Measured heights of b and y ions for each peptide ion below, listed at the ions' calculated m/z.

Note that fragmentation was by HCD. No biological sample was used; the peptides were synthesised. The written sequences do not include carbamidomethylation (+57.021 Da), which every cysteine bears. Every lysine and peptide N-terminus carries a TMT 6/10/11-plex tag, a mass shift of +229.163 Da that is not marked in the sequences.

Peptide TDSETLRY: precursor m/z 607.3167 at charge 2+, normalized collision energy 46
-----
mass:182.081, rel:70, ion:y1
mass:331.218, rel:210, ion:b1
mass:338.182, rel:150, ion:y2
mass:446.245, rel:969, ion:b2
mass:451.266, rel:90, ion:y3
mass:516.780, rel:50, ion:b7²⁺
mass:533.277, rel:609, ion:b3
mass:552.314, rel:190, ion:y4
mass:662.319, rel:999, ion:b4
mass:681.357, rel:40, ion:y5
mass:763.367, rel:400, ion:b5
mass:768.389, rel:370, ion:y6
mass:883.416, rel:40, ion:y7
-----

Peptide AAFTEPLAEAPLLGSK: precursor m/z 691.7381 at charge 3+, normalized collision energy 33
-----
mass:301.207, rel:20, ion:b1
mass:372.244, rel:20, ion:b2
mass:376.276, rel:210, ion:y1
mass:422.279, rel:230, ion:y6²⁺
mass:457.797, rel:40, ion:y7²⁺
mass:463.308, rel:190, ion:y2
mass:519.313, rel:80, ion:b3
mass:520.329, rel:999, ion:y3
mass:620.361, rel:110, ion:b4
mass:633.413, rel:340, ion:y4
mass:746.497, rel:80, ion:y5
mass:749.403, rel:749, ion:b5
mass:843.550, rel:589, ion:y6
mass:846.456, rel:10, ion:b6
mass:914.587, rel:40, ion:y7
mass:959.540, rel:180, ion:b7
mass:1030.577, rel:60, ion:b8
mass:1043.630, rel:30, ion:y8
mass:1159.620, rel:100, ion:b9
mass:1230.657, rel:140, ion:b10
-----

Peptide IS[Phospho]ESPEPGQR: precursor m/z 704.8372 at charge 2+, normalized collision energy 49
-----
mass:175.119, rel:519, ion:y1
mass:303.178, rel:60, ion:y2
mass:343.254, rel:270, ion:b1
mass:360.199, rel:30, ion:y3
mass:457.252, rel:999, ion:y4
mass:586.294, rel:20, ion:y5
mass:683.347, rel:90, ion:y6
mass:770.379, rel:100, ion:y7
mass:899.422, rel:20, ion:y8
-----

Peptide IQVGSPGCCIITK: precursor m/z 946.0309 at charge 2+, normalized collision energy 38
-----
mass:343.254, rel:769, ion:b1
mass:376.276, rel:480, ion:y1
mass:471.313, rel:999, ion:b2
mass:477.323, rel:599, ion:y2
mass:570.381, rel:290, ion:b3
mass:589.317, rel:30, ion:y8²⁺
mass:590.407, rel:310, ion:y3
mass:627.403, rel:280, ion:b4
mass:703.492, rel:70, ion:y4
mass:714.435, rel:370, ion:b5
mass:863.522, rel:60, ion:y5
mass:868.509, rel:30, ion:b7
mass:1028.540, rel:40, ion:b8
mass:1080.574, rel:30, ion:y7
mass:1177.627, rel:180, ion:y8
mass:1188.570, rel:50, ion:b9
mass:1264.659, rel:30, ion:y9
mass:1301.654, rel:30, ion:b10
mass:1321.681, rel:80, ion:y10
mass:1414.738, rel:20, ion:b11
mass:1420.749, rel:30, ion:y11
mass:1548.807, rel:10, ion:y12
-----

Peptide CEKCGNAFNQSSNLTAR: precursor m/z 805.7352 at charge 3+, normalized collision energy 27
-----
mass:175.119, rel:611, ion:y1
mass:246.156, rel:166, ion:y2
mass:347.204, rel:166, ion:y3
mass:390.201, rel:166, ion:b1
mass:438.754, rel:278, ion:b3²⁺
mass:460.288, rel:55, ion:y4
mass:495.752, rel:55, ion:y9²⁺
mass:518.770, rel:222, ion:b4²⁺
mass:519.243, rel:278, ion:b2
mass:547.280, rel:222, ion:b5²⁺
mass:604.302, rel:833, ion:b6²⁺
mass:604.805, rel:333, ion:y11²⁺
mass:639.820, rel:999, ion:b7²⁺
mass:661.363, rel:166, ion:y6
mass:690.337, rel:166, ion:y13²⁺
mass:713.355, rel:999, ion:b8²⁺
mass:748.395, rel:444, ion:y7
mass:770.376, rel:777, ion:b9²⁺
mass:834.405, rel:555, ion:b10²⁺
mass:876.453, rel:278, ion:y8
mass:877.921, rel:166, ion:b11²⁺
mass:921.437, rel:111, ion:b12²⁺
mass:948.981, rel:278, ion:y15²⁺
mass:978.459, rel:166, ion:b13²⁺
mass:990.496, rel:389, ion:y9
mass:1013.502, rel:111, ion:y16²⁺
mass:1035.001, rel:166, ion:b14²⁺
mass:1085.525, rel:111, ion:b15²⁺
mass:1121.043, rel:166, ion:b16²⁺
mass:1137.565, rel:222, ion:y10
mass:1208.602, rel:111, ion:y11
mass:1379.666, rel:55, ion:y13
-----

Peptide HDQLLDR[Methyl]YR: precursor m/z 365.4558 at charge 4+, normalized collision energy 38
-----
mass:175.119, rel:539, ion:y1
mass:184.118, rel:999, ion:b1²⁺
mass:241.632, rel:220, ion:b2²⁺
mass:246.142, rel:70, ion:y5³⁺
mass:254.653, rel:929, ion:y3²⁺
mass:305.661, rel:180, ion:b3²⁺
mass:312.167, rel:400, ion:y4²⁺
mass:338.182, rel:380, ion:y2
mass:367.229, rel:859, ion:b1
mass:368.709, rel:969, ion:y5²⁺
mass:425.251, rel:440, ion:y6²⁺
mass:482.256, rel:619, ion:b2
mass:489.280, rel:100, ion:y7²⁺
mass:546.793, rel:80, ion:y8²⁺
mass:610.315, rel:120, ion:b3
mass:723.399, rel:10, ion:b4
mass:736.410, rel:10, ion:y5
-----

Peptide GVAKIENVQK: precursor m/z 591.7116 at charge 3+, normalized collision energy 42
-----
mass:287.192, rel:180, ion:b1
mass:376.276, rel:999, ion:y1
mass:386.260, rel:370, ion:b2
mass:407.781, rel:260, ion:b4²⁺
mass:457.297, rel:150, ion:b3
mass:464.323, rel:100, ion:b5²⁺
mass:504.334, rel:350, ion:y2
mass:528.845, rel:180, ion:b6²⁺
mass:585.866, rel:320, ion:b7²⁺
mass:603.403, rel:140, ion:y3
mass:635.400, rel:70, ion:b8²⁺
mass:658.919, rel:60, ion:y7²⁺
mass:699.429, rel:110, ion:b9²⁺
mass:717.446, rel:230, ion:y4
mass:846.488, rel:140, ion:y5
mass:959.572, rel:100, ion:y6
-----

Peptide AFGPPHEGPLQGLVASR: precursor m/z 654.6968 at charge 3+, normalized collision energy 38
-----
mass:175.119, rel:60, ion:y1
mass:262.151, rel:20, ion:y2
mass:301.207, rel:40, ion:b1
mass:333.188, rel:40, ion:y3
mass:418.734, rel:250, ion:b6²⁺
mass:432.257, rel:40, ion:y4
mass:448.276, rel:50, ion:b2
mass:470.782, rel:10, ion:y9²⁺
mass:483.256, rel:180, ion:b7²⁺
mass:505.297, rel:999, ion:b3
mass:511.766, rel:160, ion:b8²⁺
mass:545.341, rel:20, ion:y5
mass:560.293, rel:40, ion:b9²⁺
mass:602.362, rel:260, ion:y6
mass:616.835, rel:30, ion:b10²⁺
mass:632.344, rel:10, ion:y12²⁺
mass:680.870, rel:30, ion:y13²⁺
mass:699.403, rel:10, ion:b5
mass:709.375, rel:40, ion:b12²⁺
mass:729.397, rel:30, ion:y14²⁺
mass:730.421, rel:120, ion:y7
mass:765.917, rel:20, ion:b13²⁺
mass:836.462, rel:40, ion:b6
mass:843.505, rel:40, ion:y8
mass:940.557, rel:140, ion:y9
mass:965.504, rel:20, ion:b7
mass:997.579, rel:290, ion:y10
mass:1022.526, rel:20, ion:b8
mass:1126.621, rel:150, ion:y11
mass:1263.680, rel:40, ion:y12
mass:1360.721, rel:30, ion:b11
-----

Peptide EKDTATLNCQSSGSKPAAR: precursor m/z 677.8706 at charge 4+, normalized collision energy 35
-----
mass:175.119, rel:376, ion:y1
mass:246.156, rel:39, ion:y2
mass:359.213, rel:65, ion:b1
mass:414.246, rel:234, ion:y4
mass:416.252, rel:999, ion:b3²⁺
mass:458.282, rel:52, ion:y7²⁺
mass:466.776, rel:182, ion:b4²⁺
mass:501.798, rel:117, ion:y8²⁺
mass:502.295, rel:337, ion:b5²⁺
mass:545.314, rel:143, ion:y9²⁺
mass:552.819, rel:389, ion:b6²⁺
mass:609.361, rel:311, ion:b7²⁺
mass:666.382, rel:311, ion:b8²⁺
mass:689.359, rel:156, ion:y11²⁺
mass:746.398, rel:324, ion:b9²⁺
mass:765.745, rel:78, ion:b15³⁺
mass:802.922, rel:130, ion:y13²⁺
mass:810.427, rel:104, ion:b10²⁺
mass:845.454, rel:467, ion:b18³⁺
mass:853.446, rel:182, ion:y14²⁺
mass:853.943, rel:143, ion:b11²⁺
mass:888.965, rel:104, ion:y15²⁺
mass:915.557, rel:78, ion:y7
mass:939.489, rel:376, ion:y16²⁺
mass:1002.589, rel:91, ion:y8
mass:1003.582, rel:117, ion:b5
mass:1089.621, rel:130, ion:y9
mass:1217.714, rel:78, ion:b7
mass:1491.788, rel:65, ion:b9
-----

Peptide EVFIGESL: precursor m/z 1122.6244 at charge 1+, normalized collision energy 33
-----
mass:219.134, rel:20, ion:y2
mass:359.213, rel:470, ion:b1
mass:458.281, rel:619, ion:b2
mass:518.282, rel:20, ion:y5
mass:605.350, rel:999, ion:b3
mass:718.434, rel:460, ion:b4
mass:775.455, rel:170, ion:b5
mass:904.498, rel:270, ion:b6
mass:991.530, rel:130, ion:b7
-----

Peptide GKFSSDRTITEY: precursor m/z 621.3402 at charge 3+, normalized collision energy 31
-----
mass:182.081, rel:314, ion:y1
mass:311.124, rel:29, ion:y2
mass:322.728, rel:86, ion:b2²⁺
mass:396.263, rel:86, ion:b3²⁺
mass:412.171, rel:57, ion:y3
mass:439.779, rel:114, ion:b4²⁺
mass:483.295, rel:86, ion:b5²⁺
mass:540.808, rel:999, ion:b6²⁺
mass:618.859, rel:86, ion:b7²⁺
mass:669.383, rel:57, ion:b8²⁺
mass:725.925, rel:114, ion:b9²⁺
mass:776.448, rel:114, ion:b10²⁺
mass:782.404, rel:571, ion:y6
mass:788.414, rel:29, ion:y11²⁺
mass:840.970, rel:257, ion:b11²⁺
mass:897.431, rel:29, ion:y7
mass:984.463, rel:86, ion:y8
mass:1071.495, rel:114, ion:y9
mass:1218.564, rel:57, ion:y10
-----